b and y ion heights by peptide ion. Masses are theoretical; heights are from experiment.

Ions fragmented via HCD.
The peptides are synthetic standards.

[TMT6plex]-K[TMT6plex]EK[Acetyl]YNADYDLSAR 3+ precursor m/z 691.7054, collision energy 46
175.12	85	y(1)
246.16	12	y(2)
294.22	7	b(1)++
333.19	23	y(3)
358.74	25	b(2)++
443.79	30	b(3)++
446.27	100	y(4)
525.32	11	b(4)++
561.30	8	y(5)
582.34	27	b(5)++
587.43	8	b(1)
617.86	7	b(6)++
675.38	28	b(7)++
716.47	6	b(2)
724.36	30	y(6)
814.42	6	b(9)++
839.39	4	y(7)
886.58	3	b(3)
910.43	4	y(8)
1024.47	3	y(9)

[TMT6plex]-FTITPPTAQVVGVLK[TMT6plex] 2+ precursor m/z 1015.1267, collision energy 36
376.28	32	y(1)
377.24	28	b(1)
478.29	54	b(2)
489.36	28	y(2)
588.43	8	y(3)
591.37	58	b(3)
645.45	42	y(4)
669.42	46	y(11)++
692.42	100	b(4)
744.52	24	y(5)
843.59	11	y(6)
971.65	7	y(7)
987.57	4	b(7)
1042.68	7	y(8)
1058.61	5	b(8)
1143.73	4	y(9)
1186.67	7	b(9)
1240.78	15	y(10)
1285.74	5	b(10)
1337.84	72	y(11)
1384.80	4	b(11)
1438.88	14	y(12)
1441.83	3	b(12)
1540.89	2	b(13)
1551.97	3	y(13)
1653.01	3	y(14)
1653.98	3	b(14)